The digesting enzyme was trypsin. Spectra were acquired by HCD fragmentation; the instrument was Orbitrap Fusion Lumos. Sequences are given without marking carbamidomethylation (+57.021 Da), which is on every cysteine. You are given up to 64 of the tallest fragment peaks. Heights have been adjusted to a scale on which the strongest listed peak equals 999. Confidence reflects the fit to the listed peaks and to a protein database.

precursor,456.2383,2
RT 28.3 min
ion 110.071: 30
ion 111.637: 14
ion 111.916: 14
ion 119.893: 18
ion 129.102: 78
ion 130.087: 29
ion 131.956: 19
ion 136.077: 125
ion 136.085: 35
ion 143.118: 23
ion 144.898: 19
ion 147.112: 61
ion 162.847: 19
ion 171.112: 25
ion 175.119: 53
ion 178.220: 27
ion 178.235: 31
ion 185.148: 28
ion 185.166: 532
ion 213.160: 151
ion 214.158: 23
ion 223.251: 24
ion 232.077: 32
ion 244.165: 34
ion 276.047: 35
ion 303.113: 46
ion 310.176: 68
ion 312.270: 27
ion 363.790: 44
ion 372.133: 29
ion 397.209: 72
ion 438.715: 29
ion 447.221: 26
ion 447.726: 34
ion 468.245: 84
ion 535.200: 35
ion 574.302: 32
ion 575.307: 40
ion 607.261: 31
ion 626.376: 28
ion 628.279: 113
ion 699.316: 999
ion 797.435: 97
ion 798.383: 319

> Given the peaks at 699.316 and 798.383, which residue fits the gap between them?
Taking the difference yields 99.067, in agreement with valine (V), residue mass 99.068.

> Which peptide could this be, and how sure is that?
1. IVACASYK (99%)

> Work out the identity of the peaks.
129.102 -> y_1-H2O, 130.087 -> y_1-NH3, 136.077 -> immonium Y, 143.118 -> int VA-CO, 147.112 -> y_1, 171.112 -> int VA, 185.166 -> a_2, 213.160 -> b_2, 232.077 -> int AC, 303.113 -> int ACA, 310.176 -> y_2, 397.209 -> y_3, 447.726 -> precursor-NH3^2+, 468.245 -> y_4, 628.279 -> y_5, 699.316 -> y_6, 798.383 -> y_7

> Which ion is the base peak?
The annotation at m/z 699.316 is y_6, which stands for the last 6 residues (ACASYK), charge 1+.

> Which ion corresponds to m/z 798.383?
Ion y_7 is the peak at m/z 798.383: the last 7 residues (VACASYK), charge 1+.

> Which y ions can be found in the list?
y1, y2, y3, y4, y5, y6 and y7.